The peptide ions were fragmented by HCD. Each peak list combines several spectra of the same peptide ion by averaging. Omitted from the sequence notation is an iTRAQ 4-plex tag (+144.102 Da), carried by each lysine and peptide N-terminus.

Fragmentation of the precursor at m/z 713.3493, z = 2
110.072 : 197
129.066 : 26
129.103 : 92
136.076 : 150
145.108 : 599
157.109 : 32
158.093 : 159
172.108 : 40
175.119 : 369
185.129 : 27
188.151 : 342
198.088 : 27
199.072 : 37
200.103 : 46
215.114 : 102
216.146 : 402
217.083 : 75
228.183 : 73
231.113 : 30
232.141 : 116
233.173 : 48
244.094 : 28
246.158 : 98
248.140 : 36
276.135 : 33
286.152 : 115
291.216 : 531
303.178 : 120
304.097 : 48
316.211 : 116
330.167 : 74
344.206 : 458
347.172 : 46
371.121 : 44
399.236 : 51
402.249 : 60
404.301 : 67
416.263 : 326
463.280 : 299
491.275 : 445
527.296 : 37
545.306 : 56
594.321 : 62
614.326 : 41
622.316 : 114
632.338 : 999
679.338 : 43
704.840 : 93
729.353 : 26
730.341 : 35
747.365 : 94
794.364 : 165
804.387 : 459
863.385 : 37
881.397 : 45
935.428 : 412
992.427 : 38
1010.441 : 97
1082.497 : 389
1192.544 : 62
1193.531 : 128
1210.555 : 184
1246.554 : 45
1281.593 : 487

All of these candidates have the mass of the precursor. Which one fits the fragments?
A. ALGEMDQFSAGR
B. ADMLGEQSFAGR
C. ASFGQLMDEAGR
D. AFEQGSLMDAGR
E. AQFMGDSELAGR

The answer is E. Matched fragment ions of the b and y series: 5 for A, 7 for B, 5 for C, 5 for D and 19 for E.

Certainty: 99%
Annotated peaks: internal AG at 129.07 | cleaved tag at 145.11 | y1-H2O at 157.11 | y1-NH3 at 158.09 | y1 at 175.12 | internal LA at 185.13 | a1 at 188.15 | internal SE-H2O at 199.07 | y2-NH3 at 215.11 | b1 at 216.15 | internal SE at 217.08 | y2 at 232.14 | internal QF-CO at 248.14 | internal QF at 276.14 | y3-NH3 at 286.15 | y3 at 303.18 | internal MGD at 304.10 | a2 at 316.21 | internal SEL at 330.17 | b2 at 344.21 | y4-NH3 at 399.24 | y4 at 416.26 | a3 at 463.28 | b3 at 491.28 | y5-H2O at 527.30 | y5 at 545.31 | a4 at 594.32 | y6-H2O at 614.33 | b4 at 622.32 | y6 at 632.34 | b5 at 679.34 | p-NH3^2 at 704.84 | y7-H2O at 729.35 | y7-NH3 at 730.34 | y7 at 747.37 | b6 at 794.36 | y8 at 804.39 | b7-H2O at 863.39 | b7 at 881.40 | y9 at 935.43 | b8-H2O at 992.43 | b8 at 1010.44 | y10 at 1082.50 | y11-H2O at 1192.54 | y11-NH3 at 1193.53 | y11 at 1210.56